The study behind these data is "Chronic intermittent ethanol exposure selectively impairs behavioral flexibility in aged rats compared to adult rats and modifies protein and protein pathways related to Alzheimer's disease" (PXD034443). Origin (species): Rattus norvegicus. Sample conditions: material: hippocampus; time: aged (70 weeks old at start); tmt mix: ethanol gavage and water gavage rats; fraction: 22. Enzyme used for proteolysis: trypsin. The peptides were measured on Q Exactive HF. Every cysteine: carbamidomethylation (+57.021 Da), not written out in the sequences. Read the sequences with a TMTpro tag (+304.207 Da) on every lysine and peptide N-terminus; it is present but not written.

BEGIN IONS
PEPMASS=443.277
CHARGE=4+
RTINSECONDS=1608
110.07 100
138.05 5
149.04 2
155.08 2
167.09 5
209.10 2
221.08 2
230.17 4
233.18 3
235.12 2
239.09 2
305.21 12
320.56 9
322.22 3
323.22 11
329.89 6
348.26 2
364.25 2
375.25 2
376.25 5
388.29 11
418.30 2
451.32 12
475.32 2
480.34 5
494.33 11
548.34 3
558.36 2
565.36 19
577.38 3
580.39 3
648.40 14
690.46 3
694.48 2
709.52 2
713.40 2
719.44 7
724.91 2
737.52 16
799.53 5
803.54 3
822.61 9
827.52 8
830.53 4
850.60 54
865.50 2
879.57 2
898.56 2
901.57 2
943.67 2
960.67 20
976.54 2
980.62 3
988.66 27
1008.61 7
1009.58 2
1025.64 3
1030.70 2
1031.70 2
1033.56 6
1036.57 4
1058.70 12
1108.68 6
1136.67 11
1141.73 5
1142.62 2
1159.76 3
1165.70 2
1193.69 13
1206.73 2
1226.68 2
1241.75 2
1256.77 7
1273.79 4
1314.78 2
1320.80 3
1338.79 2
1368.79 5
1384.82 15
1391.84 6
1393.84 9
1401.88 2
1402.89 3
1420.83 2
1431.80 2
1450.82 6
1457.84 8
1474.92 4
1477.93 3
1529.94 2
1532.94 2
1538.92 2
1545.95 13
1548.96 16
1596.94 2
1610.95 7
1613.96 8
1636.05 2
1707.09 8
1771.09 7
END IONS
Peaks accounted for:
  451.32 y1 +K
  565.36 y2 +N
  737.52 b1 +K
  850.60 b2 +L
  494.33 b3++ +H
  329.89 b3+++
  1058.70 b4 +A
  548.34 y2-NH3
  648.40 y3-CH4SO
  719.44 y4-CH4SO
  1141.73 b5-CH4SO
  709.52 a1
  822.61 a2
  1030.70 a4
  110.07 H immonium
  305.21 tag ion
  1031.70 a4 13C
Candidate: KLHAM(+15.99)NK
How sure: 99%
Lower-ranked matches: none
PTMs: oxidation on M5
Share of listed intensity explained: 42%
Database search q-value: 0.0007
Observed mass: 1769.079 Da
Residues whose order the peaks leave open: none